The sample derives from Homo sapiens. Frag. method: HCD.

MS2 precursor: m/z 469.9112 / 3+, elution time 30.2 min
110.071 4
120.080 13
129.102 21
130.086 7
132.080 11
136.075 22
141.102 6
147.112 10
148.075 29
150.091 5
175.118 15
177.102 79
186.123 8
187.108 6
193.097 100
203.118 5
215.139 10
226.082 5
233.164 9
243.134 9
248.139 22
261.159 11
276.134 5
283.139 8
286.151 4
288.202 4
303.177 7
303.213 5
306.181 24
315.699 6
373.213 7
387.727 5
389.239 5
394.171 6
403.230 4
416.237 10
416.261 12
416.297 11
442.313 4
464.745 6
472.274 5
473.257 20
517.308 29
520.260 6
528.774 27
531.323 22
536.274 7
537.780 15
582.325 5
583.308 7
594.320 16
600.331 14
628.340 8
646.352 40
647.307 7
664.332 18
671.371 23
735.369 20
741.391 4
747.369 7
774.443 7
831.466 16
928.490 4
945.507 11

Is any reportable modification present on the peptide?
No reportable modification.

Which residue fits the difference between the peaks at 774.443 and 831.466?
The match is glycine (G): gap 57.023, residue mass 57.021.

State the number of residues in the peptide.
12 residues long.

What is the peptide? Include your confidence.
* GYLENGKETLQR - 99%

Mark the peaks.
175.12 y1, 303.18 y2, 416.26 y3, 517.31 y4, 646.35 y5, 774.44 y6, 387.73 y6++, 831.47 y7, 416.24 y7++, 945.51 y8, 473.26 y8++, 537.78 y9++, 594.32 y10++, 286.15 y2-NH3, 628.34 y5-H2O, 928.49 y8-NH3, 464.75 y8-NH3++, 528.77 y9-H2O++, 193.10 a2, 306.18 a3, 186.12 internal GK, 215.14 internal TL, 243.13 internal LE, 472.27 internal KETL, 136.08 imm. Y

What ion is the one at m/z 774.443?
m/z 774.443 represents y6, namely the last 6 residues (KETLQR), charge 1+.